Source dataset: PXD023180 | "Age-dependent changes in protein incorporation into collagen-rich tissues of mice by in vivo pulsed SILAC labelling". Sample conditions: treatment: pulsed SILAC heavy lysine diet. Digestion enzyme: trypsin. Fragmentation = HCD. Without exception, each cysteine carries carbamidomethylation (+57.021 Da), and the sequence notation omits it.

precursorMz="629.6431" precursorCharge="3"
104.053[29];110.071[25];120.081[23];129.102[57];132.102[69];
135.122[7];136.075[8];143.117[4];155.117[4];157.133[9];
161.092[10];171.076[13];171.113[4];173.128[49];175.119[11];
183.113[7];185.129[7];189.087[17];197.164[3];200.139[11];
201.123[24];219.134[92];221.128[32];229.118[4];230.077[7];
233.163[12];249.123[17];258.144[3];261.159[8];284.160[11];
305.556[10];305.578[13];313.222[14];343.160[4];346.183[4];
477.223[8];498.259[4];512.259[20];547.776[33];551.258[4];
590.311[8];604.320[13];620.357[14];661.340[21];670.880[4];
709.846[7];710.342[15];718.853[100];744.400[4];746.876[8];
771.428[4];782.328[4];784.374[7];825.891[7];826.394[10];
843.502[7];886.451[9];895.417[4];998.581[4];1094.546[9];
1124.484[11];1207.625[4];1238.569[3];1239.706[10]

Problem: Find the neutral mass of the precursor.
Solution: Subtract 1.00728 from the m/z and multiply the result by 3: 1885.907 Da.

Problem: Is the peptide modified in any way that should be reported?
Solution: Modifications to report: none.

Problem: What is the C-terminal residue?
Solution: L/I, that is, leucine or isoleucine.

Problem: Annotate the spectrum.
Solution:
- b13++, 718.853
- y2, 219.134
- y1, 132.102
- b10++, 547.776
- M immonium, 104.053
- H immonium, 110.071
- y2-H2O, 201.123
- b12++, 661.340
- b9++, 512.259
- TS internal, 189.087
- b13-NH3++, 710.342
- b3, 313.222
- TS-H2O internal, 171.076
- b11++, 604.320
- b2, 200.139
- TS-CO internal, 161.092
- b15-H2O++ isotope, 826.394
- b8, 886.451
- AI-CO internal, 157.133
- b10, 1094.546
- AI internal, 185.129
- b14++, 784.374
- b13-H2O++, 709.846
- b2-NH3, 183.113
- b15-H2O++, 825.891
- ND internal, 230.077
- b11, 1207.625
- LD internal, 229.118
- LND internal, 343.160
- b7, 771.428

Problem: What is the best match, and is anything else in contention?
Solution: KAISEELDHALNDMTSI (almost certain)

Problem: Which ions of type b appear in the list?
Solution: b2, b3, b7, b8, b9, b10, b11, b12, b13 and b14.

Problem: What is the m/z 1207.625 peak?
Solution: m/z 1207.625 is identified as b11, representing the first 11 residues (KAISEELDHAL), charge 1+.

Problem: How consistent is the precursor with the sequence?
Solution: The deviation from the calculated m/z of 629.6437 is -0.9 ppm.